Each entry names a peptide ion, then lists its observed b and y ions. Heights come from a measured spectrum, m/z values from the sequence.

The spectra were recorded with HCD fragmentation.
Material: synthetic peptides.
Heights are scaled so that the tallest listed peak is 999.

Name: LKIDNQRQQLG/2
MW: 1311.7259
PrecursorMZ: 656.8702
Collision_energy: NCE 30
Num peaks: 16
189.123 40 y2
242.186 430 b2
355.270 170 b3
470.297 110 b4
498.783 90 b8(2+)
562.812 330 b9(2+)
600.328 420 y10(2+)
601.342 90 y5
619.354 330 b10(2+)
729.400 90 y6
843.443 310 y7
868.500 30 b7
958.470 609 y8
996.559 70 b8
1071.554 999 y9
1124.617 40 b9

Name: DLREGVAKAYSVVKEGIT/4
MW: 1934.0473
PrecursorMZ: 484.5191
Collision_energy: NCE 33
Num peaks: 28
120.066 999 y1
229.118 60 b2
286.145 30 b5(2+)
323.692 30 y6(2+)
371.198 30 b7(2+)
385.219 60 b3
419.214 20 y4
435.246 50 b8(2+)
470.764 230 b9(2+)
506.288 30 b14(3+)
547.309 270 y5
549.302 80 b15(3+)
552.296 140 b10(2+)
568.309 220 b16(3+)
571.283 70 b5
595.812 130 b11(2+)
606.004 20 b17(3+)
645.346 140 b12(2+)
646.377 270 y6
670.352 200 b6
694.880 110 b13(2+)
741.389 370 b7
758.928 70 b14(2+)
823.449 30 b15(2+)
851.960 60 b16(2+)
869.484 130 b8
940.521 50 b9
1103.584 20 b10

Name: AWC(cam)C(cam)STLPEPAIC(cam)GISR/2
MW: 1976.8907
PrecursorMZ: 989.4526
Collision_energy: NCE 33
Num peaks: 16
175.119 10 y1
258.124 80 b2
262.151 30 y2
418.154 80 b3
432.257 30 y4
578.185 20 b4
592.287 70 y5
705.371 30 y6
873.461 250 y8
879.349 20 b7
1002.504 30 y9
1099.556 999 y10
1212.641 120 y11
1313.688 70 y12
1400.720 60 y13
1560.751 40 y14

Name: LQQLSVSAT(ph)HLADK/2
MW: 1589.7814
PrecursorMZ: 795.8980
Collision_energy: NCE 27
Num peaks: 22
147.113 130 y1
242.150 999 b2
262.140 240 y2
333.177 290 y3
370.208 959 b3
446.261 140 y4
483.293 340 b4
570.325 150 b5
583.320 160 y5
675.327 290 y12(2+)
722.845 90 b13(2+)
739.356 140 y13(2+)
756.425 100 b7
764.334 140 y6
835.371 100 y7
922.403 669 y8
1021.471 280 y9
1108.503 999 y10
1221.588 509 y11
1258.619 120 b11
1329.656 110 b12
1349.646 160 y12

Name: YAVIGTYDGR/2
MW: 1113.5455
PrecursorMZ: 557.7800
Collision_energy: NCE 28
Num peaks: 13
232.140 150 y2
235.108 919 b2
334.176 599 b3
347.167 20 y3
391.196 70 y7(2+)
440.730 40 y8(2+)
447.260 40 b4
510.231 70 y4
611.278 130 y5
668.300 999 y6
781.384 619 y7
880.452 240 y8
951.489 60 y9

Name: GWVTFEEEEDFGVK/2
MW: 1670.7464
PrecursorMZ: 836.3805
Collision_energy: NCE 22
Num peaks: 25
147.113 120 y1
244.108 999 b2
246.181 20 y2
303.203 150 y3
343.176 390 b3
444.224 310 b4
450.271 100 y4
565.298 90 y5
591.293 110 b5
614.772 50 y10(2+)
665.296 90 y11(2+)
694.341 110 y6
714.830 250 y12(2+)
720.335 100 b6
807.870 50 y13(2+)
823.383 200 y7
849.378 50 b7
952.426 340 y8
1081.468 519 y9
1107.463 10 b9
1222.490 20 b10
1228.537 500 y10
1329.584 779 y11
1428.653 160 y12
1525.648 20 b13

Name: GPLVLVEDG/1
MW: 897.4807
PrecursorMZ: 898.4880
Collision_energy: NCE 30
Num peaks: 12
155.081 220 b2
191.066 30 y2
268.166 999 b3
320.109 160 y3
367.234 789 b4
419.177 50 y4
480.318 839 b5
532.261 80 y5
579.386 400 b6
631.330 30 y6
708.429 120 b7
823.456 60 b8

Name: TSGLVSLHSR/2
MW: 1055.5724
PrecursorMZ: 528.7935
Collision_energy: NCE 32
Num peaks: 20
175.119 60 y1
189.087 160 b2
246.108 270 b3
262.151 130 y2
300.167 40 y5(2+)
349.701 100 y6(2+)
359.193 210 b4
399.210 290 y3
406.243 50 y7(2+)
434.754 210 y8(2+)
458.261 50 b5
478.270 180 y9(2+)
512.294 290 y4
545.293 20 b6
599.326 999 y5
698.394 709 y6
795.436 20 b8
811.478 90 y7
868.500 470 y8
955.532 90 y9

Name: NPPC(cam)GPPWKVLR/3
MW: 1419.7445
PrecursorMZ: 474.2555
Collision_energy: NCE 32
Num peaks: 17
175.119 210 y1
212.103 50 b2
258.187 30 y4(2+)
288.203 90 y2
387.271 310 y3
399.753 30 y6(2+)
448.279 260 y7(2+)
476.790 200 y8(2+)
515.366 320 y4
556.805 509 y9(2+)
605.332 999 y10(2+)
653.858 220 y11(2+)
701.446 140 y5
798.498 280 y6
895.551 160 y7
952.573 330 y8
1112.603 110 y9

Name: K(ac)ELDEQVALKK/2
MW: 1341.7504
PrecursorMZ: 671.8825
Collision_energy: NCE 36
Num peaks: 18
147.113 260 y1
275.208 460 y2
300.155 999 b2
388.292 260 y3
413.239 290 b3
459.329 500 y4
522.308 20 y9(2+)
528.266 150 b4
558.397 160 y5
586.830 10 y10(2+)
657.309 70 b5
686.456 90 y6
785.368 140 b6
815.499 260 y7
884.436 30 b7
930.525 410 y8
1043.609 649 y9
1172.652 260 y10

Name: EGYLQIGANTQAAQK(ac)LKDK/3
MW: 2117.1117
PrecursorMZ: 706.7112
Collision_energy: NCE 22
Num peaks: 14
147.113 30 y1
187.071 10 b2
350.135 110 b3
463.219 40 b4
591.277 50 b5
643.857 40 y11(2+)
679.375 80 y12(2+)
704.361 50 b6
707.886 999 y13(2+)
764.428 929 y14(2+)
828.457 579 y15(2+)
884.999 270 y16(2+)
946.463 120 b9
966.531 50 y17(2+)

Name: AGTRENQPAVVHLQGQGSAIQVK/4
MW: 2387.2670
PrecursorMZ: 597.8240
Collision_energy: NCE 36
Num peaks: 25
129.066 210 b2
147.113 519 y1
244.166 100 y4(2+)
246.181 420 y2
315.154 220 b6(2+)
374.240 350 y3
379.183 280 b7(2+)
386.215 110 b4
463.228 90 b9(2+)
487.324 310 y4
515.257 240 b5
558.361 230 y5
629.300 999 b6
633.352 390 y12(2+)
645.393 210 y6
682.886 140 y13(2+)
702.414 450 y7
732.420 110 y14(2+)
757.359 849 b7
767.939 80 y15(2+)
816.465 330 y16(2+)
887.495 460 y9
1015.553 310 y10
1128.637 360 y11
1265.696 230 y12